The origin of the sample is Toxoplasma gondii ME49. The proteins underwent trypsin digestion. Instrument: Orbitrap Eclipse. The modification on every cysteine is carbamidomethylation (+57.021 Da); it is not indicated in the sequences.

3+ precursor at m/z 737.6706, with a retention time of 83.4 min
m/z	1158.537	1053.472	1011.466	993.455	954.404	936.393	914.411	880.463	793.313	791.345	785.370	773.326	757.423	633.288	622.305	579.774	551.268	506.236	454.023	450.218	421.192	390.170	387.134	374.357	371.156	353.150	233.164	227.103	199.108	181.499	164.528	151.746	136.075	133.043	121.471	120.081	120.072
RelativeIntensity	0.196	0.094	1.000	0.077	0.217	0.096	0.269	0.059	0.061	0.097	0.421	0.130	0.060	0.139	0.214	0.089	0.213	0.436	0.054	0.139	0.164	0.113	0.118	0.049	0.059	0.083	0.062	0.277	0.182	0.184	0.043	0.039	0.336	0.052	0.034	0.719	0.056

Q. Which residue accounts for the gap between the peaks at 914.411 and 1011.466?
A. With a residue mass of 97.053, proline (P) matches the gap of 97.055.

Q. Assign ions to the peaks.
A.
* 1011.466 = y9+
* 120.081 = imm F
* 506.236 = y9++
* 785.370 = y7+
* 136.075 = imm Y
* 227.103 = internal PE
* 914.411 = y8+
* 954.404 = b8+
* 622.305 = y6+
* 551.268 = y5+
* 1158.537 = y10+
* 199.108 = internal PE-CO
* 421.192 = b3+
* 633.288 = internal PEGSYV
* 450.218 = y4+
* 773.326 = b7-H2O+
* 387.134 = internal CPE
* 390.170 = internal PEY
* 791.345 = b7+
* 936.393 = b8-H2O+
* 1053.472 = b9+
* 579.774 = y10++
* 993.455 = y9-H2O+
* 233.164 = a2+
* 371.156 = internal PEGS
* 133.043 = imm C(cam)

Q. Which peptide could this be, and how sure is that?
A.
#1 FICPEGSYVFPEYATSTDK	secure, 99%

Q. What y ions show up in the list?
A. y4, y5, y6, y7, y8, y9 and y10.